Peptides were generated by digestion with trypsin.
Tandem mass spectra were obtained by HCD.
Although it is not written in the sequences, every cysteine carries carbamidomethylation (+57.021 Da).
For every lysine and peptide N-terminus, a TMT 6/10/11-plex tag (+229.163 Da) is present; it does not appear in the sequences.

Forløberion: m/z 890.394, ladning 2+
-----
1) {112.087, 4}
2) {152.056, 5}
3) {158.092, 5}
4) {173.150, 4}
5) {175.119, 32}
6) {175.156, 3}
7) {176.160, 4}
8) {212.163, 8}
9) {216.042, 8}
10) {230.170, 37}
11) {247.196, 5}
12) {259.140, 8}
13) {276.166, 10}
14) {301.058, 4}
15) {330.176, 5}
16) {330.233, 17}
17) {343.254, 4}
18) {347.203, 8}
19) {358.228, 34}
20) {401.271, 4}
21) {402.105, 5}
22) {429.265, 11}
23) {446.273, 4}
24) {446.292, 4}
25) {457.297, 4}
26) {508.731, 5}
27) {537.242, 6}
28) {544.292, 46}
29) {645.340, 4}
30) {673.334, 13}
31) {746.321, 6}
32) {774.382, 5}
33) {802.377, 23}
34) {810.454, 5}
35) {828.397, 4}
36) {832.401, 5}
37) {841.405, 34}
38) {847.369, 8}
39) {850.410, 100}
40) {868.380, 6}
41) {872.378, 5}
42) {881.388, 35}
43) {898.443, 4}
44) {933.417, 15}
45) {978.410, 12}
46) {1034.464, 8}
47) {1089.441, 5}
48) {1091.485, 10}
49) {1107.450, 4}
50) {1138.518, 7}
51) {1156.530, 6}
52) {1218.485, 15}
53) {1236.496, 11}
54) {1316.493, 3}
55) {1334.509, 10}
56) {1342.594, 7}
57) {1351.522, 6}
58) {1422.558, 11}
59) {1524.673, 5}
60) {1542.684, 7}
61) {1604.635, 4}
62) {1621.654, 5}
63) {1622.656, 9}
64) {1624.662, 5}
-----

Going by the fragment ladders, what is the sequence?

Precursor neutral mass is 1778.773 Da (m/z 890.394, charge state 2+).

y-ion series, C-terminus onward, starting at 19.018 (water plus a proton):
y1 175.119: +156.101 = R
y2 276.166: +101.047 = T
y3 347.203: +71.037 = A
y4 446.273: +99.070 = V
y ion 746.321: +300.048 = residues not identified by this step
y ion 847.369: +101.048 = T
y ion 978.410: +131.041 = M
y ion 1107.450: +129.040 = E
y ion 1236.496: +129.046 = E
y ion 1351.522: +115.026 = D
y ion 1422.558: +71.036 = A
MH+ exceeds the last y ion by 357.22, corresponding to Q with the terminal +229.16

From a start of one proton (1.007), the b ions read from the N-terminal end:
b1 358.228: +357.221 = Q with the terminal +229.16
b2 429.265: +71.037 = A
b3 544.292: +115.027 = D
b4 673.334: +129.042 = E
b5 802.377: +129.043 = E
b6 933.417: +131.040 = M
b7 1034.464: +101.047 = T
b8 1091.485: +57.021 = G
b9 1334.509: +243.024 = Y(+79.97)

The spectrum matches QADEEMTGY(+79.97)VATR, whose calculated mass is 1778.775 Da.

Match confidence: very high, 99%
Assignments:
175.12	y1
276.17	y2
347.20	y3
446.27	y4
746.32	y6
847.37	y7
978.41	y8
1107.45	y9
1236.50	y10
1351.52	y11
1422.56	y12
358.23	b1
429.27	b2
544.29	b3
673.33	b4
802.38	b5
933.42	b6
1034.46	b7
1091.49	b8
1334.51	b9
158.09	y1-NH3
259.14	y2-NH3
330.18	y3-NH3
1089.44	y9-H2O
1218.49	y10-H2O
1316.49	b9-H2O
330.23	a1
401.27	a2
645.34	a4
774.38	a5
841.41	precursor-H3PO4 2+
881.39	precursor-H2O 2+
301.06	int(GY(+79.97))
402.11	int(TGY(+79.97))
112.09	imm R-NH3
216.04	imm Y(ph)
230.17	intact tag